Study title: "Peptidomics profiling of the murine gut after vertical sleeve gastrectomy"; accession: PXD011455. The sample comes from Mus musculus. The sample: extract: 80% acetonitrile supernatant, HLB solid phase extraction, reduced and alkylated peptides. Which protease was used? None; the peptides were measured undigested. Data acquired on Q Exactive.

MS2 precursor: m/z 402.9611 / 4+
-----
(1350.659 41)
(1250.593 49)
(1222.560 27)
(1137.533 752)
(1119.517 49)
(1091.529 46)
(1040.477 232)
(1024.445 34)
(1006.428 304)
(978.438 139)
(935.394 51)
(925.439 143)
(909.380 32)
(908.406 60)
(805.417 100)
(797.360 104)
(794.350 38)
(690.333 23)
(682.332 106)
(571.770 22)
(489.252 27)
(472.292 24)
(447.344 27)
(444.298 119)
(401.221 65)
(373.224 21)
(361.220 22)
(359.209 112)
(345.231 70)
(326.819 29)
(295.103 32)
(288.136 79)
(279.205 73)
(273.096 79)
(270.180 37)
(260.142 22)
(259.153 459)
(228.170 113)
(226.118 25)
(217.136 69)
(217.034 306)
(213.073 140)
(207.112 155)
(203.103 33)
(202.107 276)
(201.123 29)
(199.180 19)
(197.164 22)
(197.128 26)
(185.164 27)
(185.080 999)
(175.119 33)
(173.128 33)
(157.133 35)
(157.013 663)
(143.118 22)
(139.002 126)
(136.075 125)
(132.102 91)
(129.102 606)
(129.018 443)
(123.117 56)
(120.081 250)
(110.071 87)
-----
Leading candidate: VKMLPDKDC(+57.02)RYAL
Reliability: confident
Alternative assignments: nothing close
Mods: carbamidomethylation on C9
Calculated monoisotopic mass: 1607.8164 Da
Precursor error: -0.7 ppm
Intensity explained: 22%
Bond coverage: 7 of 12
Measured neutral mass: 1607.815 Da
Assignments:
y1: 132.102
y5: 682.332
y6: 797.360
y8: 1040.477
y9: 1137.533
b2: 228.170
b3: 359.209
b4: 472.292
y9-H2O: 1119.517
a4: 444.298
internal-KML: 373.224
imm. Y: 136.075